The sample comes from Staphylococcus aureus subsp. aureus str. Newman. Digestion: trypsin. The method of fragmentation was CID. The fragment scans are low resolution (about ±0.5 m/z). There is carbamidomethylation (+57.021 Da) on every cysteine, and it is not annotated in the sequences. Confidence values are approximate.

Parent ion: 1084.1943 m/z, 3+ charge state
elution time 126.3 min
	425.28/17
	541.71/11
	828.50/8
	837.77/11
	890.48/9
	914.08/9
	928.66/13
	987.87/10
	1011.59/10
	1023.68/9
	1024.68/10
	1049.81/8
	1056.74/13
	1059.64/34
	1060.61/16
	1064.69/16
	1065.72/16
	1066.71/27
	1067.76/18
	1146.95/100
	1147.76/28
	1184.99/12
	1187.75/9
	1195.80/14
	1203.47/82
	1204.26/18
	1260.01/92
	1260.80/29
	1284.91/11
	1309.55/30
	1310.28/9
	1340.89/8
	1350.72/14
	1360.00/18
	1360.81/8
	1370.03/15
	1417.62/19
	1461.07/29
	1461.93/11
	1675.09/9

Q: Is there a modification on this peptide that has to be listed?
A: No, none.

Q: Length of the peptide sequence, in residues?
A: The peptide is 28 residues long.

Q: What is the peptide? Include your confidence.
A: NSESDTVILGCTHYPLLYKPIYDYFGGK
Probability: 99%

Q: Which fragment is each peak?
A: 425.28 is y7++ | 1059.64 is y9 | 1187.75 is y10 | 1350.72 is y11 | 987.87 is y16++ | 1146.95 is y19++ | 1203.47 is y20++ | 1260.01 is y21++ | 1309.55 is y22++ | 1360.00 is y23++ | 1417.62 is y24++ | 1461.07 is y25++ | 1340.89 is b23++ | 1023.68 is b18-H2O++ | 828.50 is y14-H2O++ or b8-H2O | 837.77 is y14++ or b15++ | 1060.61 is y9 M+1

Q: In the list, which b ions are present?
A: b23.

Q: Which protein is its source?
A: Glutamate racemase (murI, A6QG53), residues 174 to 201.

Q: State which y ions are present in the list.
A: y7, y9, y10, y11, y16, y19, y20, y21, y22, y23, y24 and y25.

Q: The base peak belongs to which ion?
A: Peak m/z 1146.95 -> y19++: the last 19 residues (GCTHYPLLYKPIYDYFGGK), charge 2+.